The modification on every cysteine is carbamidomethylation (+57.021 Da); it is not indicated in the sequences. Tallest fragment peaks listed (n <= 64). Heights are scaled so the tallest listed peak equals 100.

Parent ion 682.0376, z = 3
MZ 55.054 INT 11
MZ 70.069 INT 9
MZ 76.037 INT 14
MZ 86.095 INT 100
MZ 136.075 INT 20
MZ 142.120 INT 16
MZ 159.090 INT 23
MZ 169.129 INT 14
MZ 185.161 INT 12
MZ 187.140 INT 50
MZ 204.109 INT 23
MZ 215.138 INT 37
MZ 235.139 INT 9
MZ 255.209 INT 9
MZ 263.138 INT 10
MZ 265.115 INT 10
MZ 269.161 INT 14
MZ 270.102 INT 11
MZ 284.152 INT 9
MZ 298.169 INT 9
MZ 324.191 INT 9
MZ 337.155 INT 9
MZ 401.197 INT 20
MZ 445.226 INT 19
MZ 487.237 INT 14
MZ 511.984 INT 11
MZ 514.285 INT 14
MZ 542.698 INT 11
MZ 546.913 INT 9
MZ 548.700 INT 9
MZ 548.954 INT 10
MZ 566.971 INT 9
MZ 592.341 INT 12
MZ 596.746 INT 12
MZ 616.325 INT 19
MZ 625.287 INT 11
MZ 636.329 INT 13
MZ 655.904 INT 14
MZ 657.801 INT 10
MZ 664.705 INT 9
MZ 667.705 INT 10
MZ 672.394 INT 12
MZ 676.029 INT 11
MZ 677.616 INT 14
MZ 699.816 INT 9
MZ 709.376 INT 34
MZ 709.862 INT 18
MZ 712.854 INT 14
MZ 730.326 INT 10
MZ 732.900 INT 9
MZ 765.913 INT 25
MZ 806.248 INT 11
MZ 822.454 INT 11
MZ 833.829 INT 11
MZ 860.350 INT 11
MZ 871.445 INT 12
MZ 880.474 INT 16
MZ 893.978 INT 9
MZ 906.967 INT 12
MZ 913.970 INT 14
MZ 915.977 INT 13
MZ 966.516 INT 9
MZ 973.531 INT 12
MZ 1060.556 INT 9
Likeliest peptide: LTADLIWK(+43.01)SPHFFNAIK - 85% / other - 15%
PTMs: carbamylation on K8
Theoretical neutral mass: 2043.0942 Da
Mass error: -1.6 ppm
Matched intensity: 36%
Bond coverage: 8 of 16
Protein: U2 small nuclear ribonucleoprotein A (L484_004697, W9S9M5)
Neutral mass: 2043.091 Da
Order not fixed by the main ion series: L1-T2, A3-D4, P10-F12, F13-K17
Labelled peaks:
MZ 55.054 INT 11 <unknown>
MZ 70.069 INT 9 <unknown>
MZ 76.037 INT 14 <unknown>
MZ 86.095 INT 100 <imm. L/I>
MZ 136.075 INT 20 <unknown>
MZ 142.120 INT 16 <unknown>
MZ 159.090 INT 23 <imm. W>
MZ 169.129 INT 14 <unknown>
MZ 185.161 INT 12 <unknown>
MZ 187.140 INT 50 <unknown>
MZ 204.109 INT 23 <unknown>
MZ 215.138 INT 37 <b2>
MZ 235.139 INT 9 <unknown>
MZ 255.209 INT 9 <unknown>
MZ 263.138 INT 10 <unknown>
MZ 265.115 INT 10 <unknown>
MZ 269.161 INT 14 <unknown>
MZ 270.102 INT 11 <unknown>
MZ 284.152 INT 9 <unknown>
MZ 298.169 INT 9 <unknown>
MZ 324.191 INT 9 <unknown>
MZ 337.155 INT 9 <unknown>
MZ 401.197 INT 20 <b4>
MZ 445.226 INT 19 <unknown>
MZ 487.237 INT 14 <unknown>
MZ 511.984 INT 11 <unknown>
MZ 514.285 INT 14 <b5>
MZ 542.698 INT 11 <unknown>
MZ 546.913 INT 9 <unknown>
MZ 548.700 INT 9 <unknown>
MZ 548.954 INT 10 <unknown>
MZ 566.971 INT 9 <unknown>
MZ 592.341 INT 12 <y5>
MZ 596.746 INT 12 <unknown>
MZ 616.325 INT 19 <y10²⁺>
MZ 625.287 INT 11 <unknown>
MZ 636.329 INT 13 <unknown>
MZ 655.904 INT 14 <unknown>
MZ 657.801 INT 10 <unknown>
MZ 664.705 INT 9 <unknown>
MZ 667.705 INT 10 <unknown>
MZ 672.394 INT 12 <unknown>
MZ 676.029 INT 11 <precursor-H2O³⁺>
MZ 677.616 INT 14 <unknown>
MZ 699.816 INT 9 <unknown>
MZ 709.376 INT 34 <y11²⁺>
MZ 709.862 INT 18 <unknown>
MZ 712.854 INT 14 <unknown>
MZ 730.326 INT 10 <unknown>
MZ 732.900 INT 9 <unknown>
MZ 765.913 INT 25 <y12²⁺>
MZ 806.248 INT 11 <unknown>
MZ 822.454 INT 11 <y13²⁺>
MZ 833.829 INT 11 <unknown>
MZ 860.350 INT 11 <unknown>
MZ 871.445 INT 12 <y14-NH3²⁺>
MZ 880.474 INT 16 <unknown>
MZ 893.978 INT 9 <unknown>
MZ 906.967 INT 12 <y15-NH3²⁺>
MZ 913.970 INT 14 <unknown>
MZ 915.977 INT 13 <unknown>
MZ 966.516 INT 9 <unknown>
MZ 973.531 INT 12 <y8>
MZ 1060.556 INT 9 <y9>

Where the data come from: The sample analysed here came from Morus alba. Protease used: trypsin. Data were collected with CID fragmentation on 6550 iFunnel Q-TOF LC/MS.